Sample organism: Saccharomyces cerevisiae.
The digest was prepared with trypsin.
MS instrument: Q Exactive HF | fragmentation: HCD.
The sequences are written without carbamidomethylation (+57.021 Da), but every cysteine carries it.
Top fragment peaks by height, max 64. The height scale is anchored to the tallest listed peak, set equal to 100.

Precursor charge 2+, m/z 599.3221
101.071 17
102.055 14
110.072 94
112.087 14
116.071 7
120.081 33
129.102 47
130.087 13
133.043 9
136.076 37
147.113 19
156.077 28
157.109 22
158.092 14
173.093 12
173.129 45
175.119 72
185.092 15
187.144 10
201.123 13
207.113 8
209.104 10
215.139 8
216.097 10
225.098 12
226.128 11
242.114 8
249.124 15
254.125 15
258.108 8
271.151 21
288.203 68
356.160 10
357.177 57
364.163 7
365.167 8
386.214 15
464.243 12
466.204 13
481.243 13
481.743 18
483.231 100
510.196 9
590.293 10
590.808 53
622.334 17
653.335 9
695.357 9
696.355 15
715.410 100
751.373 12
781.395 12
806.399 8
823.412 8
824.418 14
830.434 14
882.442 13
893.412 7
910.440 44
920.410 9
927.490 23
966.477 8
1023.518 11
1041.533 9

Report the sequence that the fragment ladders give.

Taking the precursor at m/z 599.3221 with its charge of 2+, we get a neutral mass of 1196.630 Da.

Starting from water plus a proton (19.018), the y series reads from the C-terminus:
y1 175.119: +156.101 = R
y2 288.203: +113.084 = L/I
y ion 715.410: +427.207 = a gap, not read here
y ion 830.434: +115.024 = tentatively D
y ion 927.490: +97.056 = P
y ion 1041.533: +114.043 = N
Subtract the last y ion from the whole peptide (MH+): 156.10 = R

b series, reading in from the N-terminus, initial value a proton (1.007):
b2 271.151: +270.144 = a mass that would fit N + R
b4 483.231: +212.080 = a mass that would fit D + P
b6 653.335: +170.104 = a mass that would fit A + V, or G + L/I
b7 781.395: +128.060 = Q
b8 910.440: +129.045 = E
b9 1023.518: +113.078 = L/I
Step from the final b ion to the whole peptide (MH+ - H2O): 156.11 = R

Partial sequence: RNP[gap 115.024][gap 170.104]QELR. L is written for L/I.

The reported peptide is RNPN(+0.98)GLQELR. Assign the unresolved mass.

- N(+0.98): calculated 115.027, observed 115.024
- GL: calculated 170.106, observed 170.104
Total: 1196.626 Da calculated, 1196.630 Da from the precursor.

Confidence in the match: 0.99
Peaks accounted for: 175.119 [y1 +R] | 288.203 [y2 +L] | 715.410 [y6] | 830.434 [y7 +N(+0.98)] | 927.490 [y8 +P] | 464.243 [y8^2] | 1041.533 [y9 +N] | 271.151 [b2 +RN] | 483.231 [b4 +PN(+0.98)] | 653.335 [b6 +GL] | 781.395 [b7 +Q] | 910.440 [b8 +E] | 1023.518 [b9 +L] | 157.109 [y1-H2O] | 158.092 [y1-NH3] | 254.125 [b2-NH3] | 466.204 [b4-NH3] | 893.412 [b8-NH3] | 882.442 [a8] | 590.808 [precursor-NH3^2] | 258.108 [internal QE] | 101.071 [imm(Q)] | 102.055 [imm(E)] | 112.087 [imm(R-NH3)]